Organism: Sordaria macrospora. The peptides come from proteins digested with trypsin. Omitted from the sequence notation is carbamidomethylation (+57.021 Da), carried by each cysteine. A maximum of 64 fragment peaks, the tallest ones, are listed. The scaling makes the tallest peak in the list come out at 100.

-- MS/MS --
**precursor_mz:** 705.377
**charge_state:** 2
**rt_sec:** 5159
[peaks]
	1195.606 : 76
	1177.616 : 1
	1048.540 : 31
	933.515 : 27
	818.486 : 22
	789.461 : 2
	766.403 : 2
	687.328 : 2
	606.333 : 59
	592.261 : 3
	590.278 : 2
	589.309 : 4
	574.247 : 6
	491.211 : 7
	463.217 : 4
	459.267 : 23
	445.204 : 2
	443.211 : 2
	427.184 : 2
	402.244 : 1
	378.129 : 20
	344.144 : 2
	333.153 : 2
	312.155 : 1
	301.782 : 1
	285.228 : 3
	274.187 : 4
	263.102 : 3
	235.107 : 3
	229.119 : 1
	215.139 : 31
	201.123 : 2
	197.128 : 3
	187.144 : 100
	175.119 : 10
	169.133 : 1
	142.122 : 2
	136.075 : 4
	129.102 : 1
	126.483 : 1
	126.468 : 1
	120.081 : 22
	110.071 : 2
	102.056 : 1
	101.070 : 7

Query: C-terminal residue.
That is arginine (R).

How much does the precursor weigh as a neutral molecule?
1408.739 Da; that is (m/z − 1.00728) times 2.

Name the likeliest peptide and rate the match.
- TIFDDLVFGQVR - 99%

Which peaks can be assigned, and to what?
101.070 [Imm-Q], 120.081 [Imm-F], 175.119 [y1], 187.144 [a2], 197.128 [b2-H2O], 201.123 [internal DL-CO], 215.139 [b2], 229.119 [internal DL], 235.107 [internal FD-CO], 263.102 [internal FD], 274.187 [y2], 333.153 [internal FGQ], 344.144 [internal DDL], 378.129 [internal FDD], 402.244 [y3], 443.211 [internal DDLV], 459.267 [y4], 491.211 [internal IFDD], 574.247 [b5-H2O], 589.309 [y5-NH3], 592.261 [b5], 606.333 [y5], 687.328 [b6-H2O], 818.486 [y7], 933.515 [y8], 1048.540 [y9], 1195.606 [y10]

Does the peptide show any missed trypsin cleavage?
No.